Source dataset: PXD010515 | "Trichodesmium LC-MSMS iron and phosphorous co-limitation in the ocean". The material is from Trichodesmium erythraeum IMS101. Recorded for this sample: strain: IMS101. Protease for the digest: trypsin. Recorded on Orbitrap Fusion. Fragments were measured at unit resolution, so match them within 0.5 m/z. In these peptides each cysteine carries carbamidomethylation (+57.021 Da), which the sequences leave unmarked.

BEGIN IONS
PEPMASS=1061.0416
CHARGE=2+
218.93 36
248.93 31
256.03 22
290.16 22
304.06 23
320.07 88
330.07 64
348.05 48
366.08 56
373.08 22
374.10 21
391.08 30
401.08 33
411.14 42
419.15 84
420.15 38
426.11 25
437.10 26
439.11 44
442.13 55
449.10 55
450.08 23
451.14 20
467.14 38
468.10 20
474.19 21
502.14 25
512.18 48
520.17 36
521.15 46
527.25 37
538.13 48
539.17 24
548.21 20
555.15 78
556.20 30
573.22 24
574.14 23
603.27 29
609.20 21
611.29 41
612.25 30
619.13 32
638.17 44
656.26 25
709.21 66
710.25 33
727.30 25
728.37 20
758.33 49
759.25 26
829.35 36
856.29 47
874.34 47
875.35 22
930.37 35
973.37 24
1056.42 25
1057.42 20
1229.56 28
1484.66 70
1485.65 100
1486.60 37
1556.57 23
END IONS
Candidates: {"VTM(ox)AFAPGTWLTAFVTTYK": "secure"}
Molecular formula: C101H149N21O27S | Calculated monoisotopic mass: 2120.0652 Da | Explained intensity: 36% | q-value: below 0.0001 | Protein: Uncharacterized protein (Tery_3572, Q10YL8) | Location: 54-72 | Neutral mass: 2120.069 Da
Annotation:
320.07: a3
330.07: b3-H2O
348.05: b3
391.08: a4
401.08: b4-H2O
411.14: y3
419.15: b4
512.18: y4
548.21: b5-H2O
609.20: a6
611.29: y5
619.13: b6-H2O
758.33: y6
759.25: y6 M+1
829.35: y7
874.34: b9-H2O
875.35: b9-H2O M+1
930.37: y8
1229.56: y10
1484.66: y13